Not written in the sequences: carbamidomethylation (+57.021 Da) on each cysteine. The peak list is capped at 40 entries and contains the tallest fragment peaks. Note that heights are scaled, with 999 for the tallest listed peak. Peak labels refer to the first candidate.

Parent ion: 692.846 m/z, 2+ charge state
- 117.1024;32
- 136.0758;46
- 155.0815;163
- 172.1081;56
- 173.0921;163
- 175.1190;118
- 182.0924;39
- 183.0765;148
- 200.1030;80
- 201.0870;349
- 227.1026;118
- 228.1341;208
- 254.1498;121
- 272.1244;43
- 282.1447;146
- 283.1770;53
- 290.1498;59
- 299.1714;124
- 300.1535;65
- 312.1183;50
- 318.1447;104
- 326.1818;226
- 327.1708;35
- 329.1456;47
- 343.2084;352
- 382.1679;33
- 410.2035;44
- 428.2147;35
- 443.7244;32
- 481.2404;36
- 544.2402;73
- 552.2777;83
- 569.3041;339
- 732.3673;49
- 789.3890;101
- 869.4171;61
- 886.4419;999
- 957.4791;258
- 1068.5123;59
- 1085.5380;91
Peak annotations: Imm-Y 136.08, internal-PG 155.08, internal-QA-CO 172.11, a2 173.09, y1 175.12, b2-H2O 183.08, internal-QA 200.10, b2 201.09, internal-PE 227.10, internal-VQ 228.13, b3-H2O 282.14, internal-AVQ 299.17, b3 300.15, internal-PGY 318.14, y3-NH3 326.18, y3 343.21, b4-H2O 410.20, b4 428.21, y8 2+ 443.72, b5-H2O 481.24, internal-PGYPE 544.24, y5-NH3 552.28, y5 569.30, y6 732.37, y7 789.39, y8-NH3 869.42, y8 886.44, y9 957.48, y10-NH3 1068.51, y10 1085.54
Proposed peptides:
1. EAVQAPGYPEPAR (0.99)
Modified residues: none; Elemental formula: C61H93N17O20; Matched intensity: 90%; Neutral mass: 1383.677 Da

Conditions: Peptide fragmentation: HCD. These are synthetic peptides, not a digest.